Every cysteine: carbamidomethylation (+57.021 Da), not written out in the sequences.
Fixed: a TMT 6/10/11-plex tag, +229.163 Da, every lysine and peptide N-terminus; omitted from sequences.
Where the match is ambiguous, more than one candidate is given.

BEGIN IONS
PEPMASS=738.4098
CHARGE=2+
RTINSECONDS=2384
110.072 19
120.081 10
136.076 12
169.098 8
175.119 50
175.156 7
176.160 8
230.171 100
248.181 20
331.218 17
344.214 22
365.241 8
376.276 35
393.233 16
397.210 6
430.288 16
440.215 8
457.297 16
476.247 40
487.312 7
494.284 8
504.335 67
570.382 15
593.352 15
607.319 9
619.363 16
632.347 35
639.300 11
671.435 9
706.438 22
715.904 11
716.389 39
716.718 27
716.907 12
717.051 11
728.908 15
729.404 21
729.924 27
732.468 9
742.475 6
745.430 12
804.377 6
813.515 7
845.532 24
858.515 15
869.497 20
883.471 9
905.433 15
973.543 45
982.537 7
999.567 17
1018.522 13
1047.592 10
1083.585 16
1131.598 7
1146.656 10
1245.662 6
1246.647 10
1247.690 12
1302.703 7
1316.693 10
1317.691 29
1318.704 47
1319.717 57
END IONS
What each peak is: 175.119 -> y1 | 607.319 -> y5 | 883.471 -> y7 | 982.537 -> y8 | 1083.585 -> y9 | 393.233 -> b1 | 494.284 -> b2 | 593.352 -> b3 | 706.438 -> b4 | 869.497 -> b5 | 365.241 -> a1 | 729.404 -> prec-H2O++ | 136.076 -> imm. Y | 230.171 -> tag ion
Plausible peptides:
1. YTVIYPYTAR (prob. 0.90)
2. NLLTAAADATER at M+1 (prob. 0.05)
Mods: only the fixed ones
Chemical formula: C68[13C]4H107N14[15N]O18
Calculated monoisotopic mass: 1474.8023 Da
Error: +1.9 ppm
Backbone bonds with an ion: 6 of 9
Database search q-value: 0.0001
Observed mass: 1474.805 Da
Order not fixed by the main ion series: P6-A9
Probably mixed in: TVSDLIDQK, 2+, precursor 738.94. Ions: 376.276 -> y1 | 430.288 -> b2 | 504.335 -> y2 | 619.363 -> y3 | 632.347 -> b4 | 745.430 -> b5 | 845.532 -> y5 | 858.515 -> b6 | 973.543 -> b7 | 1047.592 -> y7 | 1146.656 -> y8

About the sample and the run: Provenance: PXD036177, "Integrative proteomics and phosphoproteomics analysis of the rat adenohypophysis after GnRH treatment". The origin of the sample is Rattus norvegicus. The digestion used trypsin. Instrument: Q Exactive HF, HCD.